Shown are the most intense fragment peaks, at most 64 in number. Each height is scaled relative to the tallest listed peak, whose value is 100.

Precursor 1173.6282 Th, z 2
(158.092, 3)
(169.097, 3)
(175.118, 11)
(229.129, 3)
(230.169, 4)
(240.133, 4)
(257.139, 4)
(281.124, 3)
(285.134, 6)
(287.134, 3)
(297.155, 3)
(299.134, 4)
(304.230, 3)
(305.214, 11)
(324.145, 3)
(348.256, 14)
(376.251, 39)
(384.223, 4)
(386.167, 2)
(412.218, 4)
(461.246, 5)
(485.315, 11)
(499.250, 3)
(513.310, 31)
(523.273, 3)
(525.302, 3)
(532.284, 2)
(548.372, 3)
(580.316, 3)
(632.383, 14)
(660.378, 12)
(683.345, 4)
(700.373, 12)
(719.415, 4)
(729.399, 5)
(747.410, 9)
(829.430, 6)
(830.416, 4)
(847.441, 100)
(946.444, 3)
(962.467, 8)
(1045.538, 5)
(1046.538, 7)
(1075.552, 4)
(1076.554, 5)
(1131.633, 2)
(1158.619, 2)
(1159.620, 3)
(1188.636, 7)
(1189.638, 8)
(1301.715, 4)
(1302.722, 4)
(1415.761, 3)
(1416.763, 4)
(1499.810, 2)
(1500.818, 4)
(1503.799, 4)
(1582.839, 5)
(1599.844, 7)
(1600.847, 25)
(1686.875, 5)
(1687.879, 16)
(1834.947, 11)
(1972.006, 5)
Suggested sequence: (tmtpro)-AHFSPSNIILDFPAAGSAAR, probability 0.99
Molecular formula: C100[13C]7H165N27[15N]2O30
Calculated monoisotopic mass: 2345.2453 Da
Source protein: Sulfhydryl oxidase 1 (QSOX1, O00391)
Position in protein: 533-552
Precursor neutral mass: 2345.242 Da
What each peak is: 847.44 y(9), 376.25 b(1), 513.31 b(2), 632.38 a(3), 348.26 a(1), 660.38 b(3), 700.37 y(8), 175.12 y(1), 485.32 a(2), 305.21 cleaved tag, 747.41 b(4), 1189.64 y(12) 13C, 962.47 y(10), 1599.84 y(16), 1188.64 y(12), 285.13 internal-HF, 829.43 y(9)-H2O, 1076.55 y(11) 13C, 729.40 b(4)-H2O, 1686.88 y(17), 1045.54 b(7), 461.25 y(5), 240.13 internal-PAA, 830.42 y(9)-NH3, 299.13 internal-PSN, 1075.55 y(11), 1416.76 y(14) 13C, 412.22 internal-PSNI, 257.14 internal-HF-CO, 1302.72 y(13) 13C, 719.42 a(4), 683.35 y(8)-NH3, 1301.72 y(13), 158.09 y(1)-NH3, 169.10 internal-PA, 1159.62 b(8) 13C, 229.13 y(2)-NH3, 297.16 internal-PAAG, 525.30 internal-PSNII, 287.13 internal-AAGS, 1415.76 y(14), 281.12 internal-PSN-H2O, 532.28 y(6), 1499.81 b(11), 1158.62 b(8), 386.17 internal-SPSN

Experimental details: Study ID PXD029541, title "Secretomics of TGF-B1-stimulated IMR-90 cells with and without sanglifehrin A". The sample analysed here came from Homo sapiens. Conditioned medium (secretome) of IMR-90 fibroblasts; trypsin digestion, TMT labelling, pooling and fractionation; LC-MS/MS on an Orbitrap Fusion Lumos. Recorded for this sample: strain: IMR-90; material: lung fibroblast culture supernatant (secretome); method: TMT multiplexed, Orbitrap Fusion Lumos; extract: tryptic peptides. Digest: trypsin.